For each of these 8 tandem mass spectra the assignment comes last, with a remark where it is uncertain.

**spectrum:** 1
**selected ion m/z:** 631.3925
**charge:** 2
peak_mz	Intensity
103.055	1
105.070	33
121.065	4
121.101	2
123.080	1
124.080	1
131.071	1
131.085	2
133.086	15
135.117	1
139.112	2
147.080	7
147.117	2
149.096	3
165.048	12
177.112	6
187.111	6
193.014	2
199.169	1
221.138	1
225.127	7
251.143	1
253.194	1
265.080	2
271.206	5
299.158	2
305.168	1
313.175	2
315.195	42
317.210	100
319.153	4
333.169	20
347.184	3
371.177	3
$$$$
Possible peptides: unknown

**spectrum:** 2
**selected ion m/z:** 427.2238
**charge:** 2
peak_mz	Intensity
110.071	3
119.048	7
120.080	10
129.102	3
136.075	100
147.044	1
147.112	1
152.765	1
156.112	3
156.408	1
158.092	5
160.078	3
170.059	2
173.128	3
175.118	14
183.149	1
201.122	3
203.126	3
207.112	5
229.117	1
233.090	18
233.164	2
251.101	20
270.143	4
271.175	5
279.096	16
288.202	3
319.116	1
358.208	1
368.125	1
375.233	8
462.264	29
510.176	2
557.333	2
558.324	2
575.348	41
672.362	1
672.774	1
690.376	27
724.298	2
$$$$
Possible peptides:
1. YDLSSLR: very likely, 85%
2. YDISSLR: long shot, 10%
Modified residues: none
Chemical formula: C37H60N10O13
Calculated monoisotopic mass: 852.4341 Da
Error: -1.3 ppm
Stretches of unproven order: none
Assigned peaks, taking the likeliest candidate:
136.08  Y immonium
575.35  y5
462.26  y4
690.38  y6
251.10  a2
279.10  b2
175.12  y1
375.23  y3
271.18  y2-NH3
158.09  y1-NH3
173.13  int LS-CO
201.12  int LS
288.20  y2
557.33  y5-H2O
558.32  y5-NH3
358.21  y3-NH3
672.36  y6-H2O
229.12  int DL

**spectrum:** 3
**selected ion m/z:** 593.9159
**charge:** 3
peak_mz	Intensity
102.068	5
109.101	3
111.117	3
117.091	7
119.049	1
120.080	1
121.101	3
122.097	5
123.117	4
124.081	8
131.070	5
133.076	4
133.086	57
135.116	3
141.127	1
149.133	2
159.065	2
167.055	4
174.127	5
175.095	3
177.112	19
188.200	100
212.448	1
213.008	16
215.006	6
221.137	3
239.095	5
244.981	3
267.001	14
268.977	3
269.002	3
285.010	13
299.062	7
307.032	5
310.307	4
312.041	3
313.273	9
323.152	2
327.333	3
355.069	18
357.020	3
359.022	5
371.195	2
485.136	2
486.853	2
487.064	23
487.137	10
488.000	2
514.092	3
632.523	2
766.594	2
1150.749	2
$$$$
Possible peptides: none found

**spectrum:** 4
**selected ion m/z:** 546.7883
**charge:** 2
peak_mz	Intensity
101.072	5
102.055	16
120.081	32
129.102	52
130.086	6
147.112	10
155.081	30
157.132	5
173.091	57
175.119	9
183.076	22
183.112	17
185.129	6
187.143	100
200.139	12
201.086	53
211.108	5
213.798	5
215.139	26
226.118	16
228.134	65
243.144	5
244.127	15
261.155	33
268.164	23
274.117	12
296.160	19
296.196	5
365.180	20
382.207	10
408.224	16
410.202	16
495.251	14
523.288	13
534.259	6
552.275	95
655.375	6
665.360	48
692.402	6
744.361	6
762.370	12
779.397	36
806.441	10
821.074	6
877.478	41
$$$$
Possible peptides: unassigned

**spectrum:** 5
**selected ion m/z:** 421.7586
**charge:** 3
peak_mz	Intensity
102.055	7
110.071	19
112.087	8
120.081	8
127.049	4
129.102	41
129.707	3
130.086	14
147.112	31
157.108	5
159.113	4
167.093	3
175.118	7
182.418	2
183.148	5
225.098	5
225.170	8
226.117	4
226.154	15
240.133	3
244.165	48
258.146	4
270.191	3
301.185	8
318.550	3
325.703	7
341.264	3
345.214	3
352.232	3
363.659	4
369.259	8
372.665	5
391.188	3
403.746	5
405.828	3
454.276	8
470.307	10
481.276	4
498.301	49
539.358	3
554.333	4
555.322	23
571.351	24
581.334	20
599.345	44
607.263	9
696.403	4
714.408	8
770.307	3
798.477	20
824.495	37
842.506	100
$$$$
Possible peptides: unknown

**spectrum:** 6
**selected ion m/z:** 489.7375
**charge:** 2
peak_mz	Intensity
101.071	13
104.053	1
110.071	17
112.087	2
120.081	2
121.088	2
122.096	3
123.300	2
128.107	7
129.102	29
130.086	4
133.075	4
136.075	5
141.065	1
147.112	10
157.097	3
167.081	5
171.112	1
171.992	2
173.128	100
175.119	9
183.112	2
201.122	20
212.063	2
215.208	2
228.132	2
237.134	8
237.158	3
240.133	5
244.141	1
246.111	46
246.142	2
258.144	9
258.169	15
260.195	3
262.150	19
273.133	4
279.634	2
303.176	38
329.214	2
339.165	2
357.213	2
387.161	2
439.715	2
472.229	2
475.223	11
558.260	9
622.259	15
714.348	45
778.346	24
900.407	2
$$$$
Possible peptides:
1. TVGVM[+15.9949]GDQR: very likely, 85%
Modified residues: oxidation on M5
Chemical formula: C38H67N13O15S
Calculated monoisotopic mass: 977.4600 Da
Error: +0.4 ppm
Stretches of unproven order: T1-V2, G6-D7
Assigned peaks:
173.13  a2
714.35  y7-CH4SO
303.18  y2
129.10  int VG-CO
778.35  y7
201.12  b2
622.26  y5
101.07  Q immonium
475.22  y4
258.14  b3
175.12  y1
558.26  y5-CH4SO
240.13  b3-H2O
157.10  int VG
112.09  R-NH3 immonium
357.21  b4
329.21  a4
183.11  b2-H2O
104.05  M immonium

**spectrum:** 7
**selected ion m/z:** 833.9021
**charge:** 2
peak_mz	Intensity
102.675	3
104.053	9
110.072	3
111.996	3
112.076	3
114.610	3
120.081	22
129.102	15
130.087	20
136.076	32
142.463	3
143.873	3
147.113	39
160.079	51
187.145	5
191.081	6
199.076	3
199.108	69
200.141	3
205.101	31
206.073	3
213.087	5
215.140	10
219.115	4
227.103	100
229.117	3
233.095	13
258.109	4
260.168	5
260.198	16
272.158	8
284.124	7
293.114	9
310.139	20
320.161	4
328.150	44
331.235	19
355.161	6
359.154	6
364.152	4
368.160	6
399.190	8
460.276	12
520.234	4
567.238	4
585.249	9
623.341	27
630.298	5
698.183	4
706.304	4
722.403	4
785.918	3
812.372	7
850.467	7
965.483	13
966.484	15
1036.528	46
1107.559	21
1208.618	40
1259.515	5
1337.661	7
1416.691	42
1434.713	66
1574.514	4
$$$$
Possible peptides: no peptide assigned

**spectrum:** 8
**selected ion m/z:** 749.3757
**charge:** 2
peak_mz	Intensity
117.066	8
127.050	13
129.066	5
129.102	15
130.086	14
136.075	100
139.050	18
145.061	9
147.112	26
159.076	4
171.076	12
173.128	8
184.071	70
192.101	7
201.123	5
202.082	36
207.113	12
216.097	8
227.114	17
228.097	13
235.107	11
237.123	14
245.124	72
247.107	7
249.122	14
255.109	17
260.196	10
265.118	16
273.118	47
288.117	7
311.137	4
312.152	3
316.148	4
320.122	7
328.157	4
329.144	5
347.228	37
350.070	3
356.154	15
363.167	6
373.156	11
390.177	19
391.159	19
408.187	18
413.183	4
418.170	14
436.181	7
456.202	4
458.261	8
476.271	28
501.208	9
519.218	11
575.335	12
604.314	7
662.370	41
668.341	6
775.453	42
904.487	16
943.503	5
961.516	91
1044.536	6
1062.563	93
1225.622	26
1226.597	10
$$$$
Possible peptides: no peptide assigned

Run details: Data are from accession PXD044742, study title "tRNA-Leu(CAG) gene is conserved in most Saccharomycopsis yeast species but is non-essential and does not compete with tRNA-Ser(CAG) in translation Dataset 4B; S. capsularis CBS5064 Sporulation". Taxon: Saccharomycopsis capsularis. The protease used was trypsin. Analysis was carried out on Q Exactive. Fragments with a clear isotope pattern were recalculated as singly charged ions.